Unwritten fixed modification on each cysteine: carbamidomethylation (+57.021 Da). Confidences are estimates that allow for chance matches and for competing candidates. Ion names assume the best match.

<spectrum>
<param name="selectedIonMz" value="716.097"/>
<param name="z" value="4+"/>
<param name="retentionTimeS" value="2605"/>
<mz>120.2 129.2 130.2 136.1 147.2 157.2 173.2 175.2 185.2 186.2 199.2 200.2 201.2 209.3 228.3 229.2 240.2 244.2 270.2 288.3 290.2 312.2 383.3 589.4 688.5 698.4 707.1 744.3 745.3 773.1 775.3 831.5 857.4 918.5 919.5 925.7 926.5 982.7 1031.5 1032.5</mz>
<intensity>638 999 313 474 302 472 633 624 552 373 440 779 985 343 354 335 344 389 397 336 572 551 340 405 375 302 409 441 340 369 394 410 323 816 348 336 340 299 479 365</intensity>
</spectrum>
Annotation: 175.2 [y1 +R] | 290.2 [y2 +D] | 589.4 [y5 +LAD] | 688.5 [y6 +V] | 775.3 [y7 +S] | 228.3 [b2 +NL] | 982.7 [b9] | 157.2 [y1-H2O] | 200.2 [a2] | 120.2 [Imm-F] | 136.1 [Imm-Y]
Top hit: NLITHQFAGGTIGNTM[Oxidation]HNYSVLADDR (probable, 90%)
Chemical formula: C122H189N37O41S
Theoretical neutral mass: 2860.3562 Da
Matched intensity: 29%
From protein: Guanosine-inosine kinase (gsk, P0AEW8)
Measured neutral mass: 2860.359 Da
Residues whose order the peaks leave open: N1-L2, I3-G9, G10-Y19, L22-D24

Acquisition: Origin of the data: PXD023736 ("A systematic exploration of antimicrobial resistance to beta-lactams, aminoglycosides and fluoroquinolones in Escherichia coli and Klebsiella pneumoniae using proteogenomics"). Sample source (organism): Escherichia coli. The sample: material: cell pellet; medium: Mueller-Hinton II broth; time: overnight culture. The enzyme used for digestion was trypsin. Spectra were acquired by HCD fragmentation; the instrument was Orbitrap Fusion Lumos. Expect fragment mass errors of up to 0.5 m/z.